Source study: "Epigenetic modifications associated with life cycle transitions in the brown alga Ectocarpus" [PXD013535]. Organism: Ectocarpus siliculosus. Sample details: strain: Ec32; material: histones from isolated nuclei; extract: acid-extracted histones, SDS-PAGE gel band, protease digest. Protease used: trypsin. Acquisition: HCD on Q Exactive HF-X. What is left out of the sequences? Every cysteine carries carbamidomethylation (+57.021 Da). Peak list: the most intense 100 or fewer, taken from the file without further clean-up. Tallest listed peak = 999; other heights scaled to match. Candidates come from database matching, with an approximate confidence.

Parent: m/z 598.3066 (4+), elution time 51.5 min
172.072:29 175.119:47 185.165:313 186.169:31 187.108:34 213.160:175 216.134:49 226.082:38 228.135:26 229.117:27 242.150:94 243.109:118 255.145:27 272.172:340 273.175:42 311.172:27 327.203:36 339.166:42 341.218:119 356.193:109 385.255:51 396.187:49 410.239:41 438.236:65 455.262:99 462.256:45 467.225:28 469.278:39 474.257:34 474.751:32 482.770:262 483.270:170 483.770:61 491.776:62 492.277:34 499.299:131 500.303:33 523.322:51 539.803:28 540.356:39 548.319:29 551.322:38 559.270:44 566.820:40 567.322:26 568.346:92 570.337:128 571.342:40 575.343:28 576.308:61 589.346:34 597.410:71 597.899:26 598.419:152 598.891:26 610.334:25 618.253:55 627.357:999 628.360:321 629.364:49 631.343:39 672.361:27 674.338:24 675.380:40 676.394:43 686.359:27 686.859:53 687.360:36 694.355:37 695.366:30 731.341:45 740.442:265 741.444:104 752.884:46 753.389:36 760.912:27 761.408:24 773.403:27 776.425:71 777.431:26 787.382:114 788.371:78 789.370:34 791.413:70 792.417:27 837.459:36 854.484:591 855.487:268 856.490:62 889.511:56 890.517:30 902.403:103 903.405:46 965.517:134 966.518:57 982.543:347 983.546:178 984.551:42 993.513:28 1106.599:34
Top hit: KEDVSIDVDQESGVLTVSGERK - good, 90%
Modified residues: none
Theoretical neutral mass: 2389.1973 Da
Intensity explained: 9%
Bond coverage: 10 of 21
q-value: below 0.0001
Protein match: Small heat shock protein heat shock protein 20 (HSP20, D7FUU6)
Position in protein: 87-108
Protein's organism: Ectocarpus siliculosus
Annotation: 576.308 is y5; 675.380 is y6; 776.425 is y7; 889.511 is y8; 566.820 is y11 2+; 631.343 is y12 2+; 752.884 is y14 2+; 559.270 is b5; 672.361 is b6; 787.382 is b7; 686.359 is y13-H2O 2+; 686.859 is y13-NH3 2+; 567.322 is y11 2+ 13C; 687.360 is y13-NH3 2+ 13C; 753.389 is y14 2+ 13C; 777.431 is y7 13C; 890.517 is y8 13C
Looks chimeric with: VLQNLGANIPR [z=2] - 175.119 is y1; 213.160 is b2; 272.172 is y2; 341.218 is b3; 385.255 is y3; 455.262 is b4; 499.299 is y4; 568.346 is b5; 570.337 is y5; 627.357 is y6; 740.442 is y7; 854.484 is y8; 982.543 is y9